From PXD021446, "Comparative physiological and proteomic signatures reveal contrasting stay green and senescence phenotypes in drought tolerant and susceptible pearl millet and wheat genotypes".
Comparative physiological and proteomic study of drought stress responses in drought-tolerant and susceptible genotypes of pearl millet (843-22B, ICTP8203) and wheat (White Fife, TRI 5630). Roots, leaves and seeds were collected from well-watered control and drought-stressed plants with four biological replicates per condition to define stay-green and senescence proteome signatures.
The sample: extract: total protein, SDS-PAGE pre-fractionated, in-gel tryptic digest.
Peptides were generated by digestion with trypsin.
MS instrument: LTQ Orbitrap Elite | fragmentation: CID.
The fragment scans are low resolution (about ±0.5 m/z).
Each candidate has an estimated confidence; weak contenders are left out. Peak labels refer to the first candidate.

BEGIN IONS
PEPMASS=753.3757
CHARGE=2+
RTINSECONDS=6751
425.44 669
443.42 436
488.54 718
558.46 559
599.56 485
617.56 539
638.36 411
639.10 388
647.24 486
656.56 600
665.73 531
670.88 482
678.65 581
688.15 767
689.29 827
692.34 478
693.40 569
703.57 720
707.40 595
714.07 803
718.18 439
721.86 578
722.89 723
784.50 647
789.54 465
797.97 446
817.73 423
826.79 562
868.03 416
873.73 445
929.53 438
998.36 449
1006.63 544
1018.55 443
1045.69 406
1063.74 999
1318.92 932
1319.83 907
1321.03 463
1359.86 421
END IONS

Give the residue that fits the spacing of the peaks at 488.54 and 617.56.
The difference is 129.02, which corresponds to glutamate (E), residue mass 129.04.

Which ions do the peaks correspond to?
m/z 443.42: b(4)
m/z 488.54: y(4)
m/z 558.46: b(5)
m/z 617.56: y(5)
m/z 817.73: y(7)
m/z 1018.55: b(9)
m/z 1063.74: y(9)
m/z 1359.86: b(12)

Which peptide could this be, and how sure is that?
[+42.0106]-AESLDMSLEDIIK, 98%

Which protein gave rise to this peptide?
RRM domain-containing protein (LOC123097880, A0A3B6JKA4, Triticum aestivum), residues 2 to 14; it is shared, with other genes numbering 1.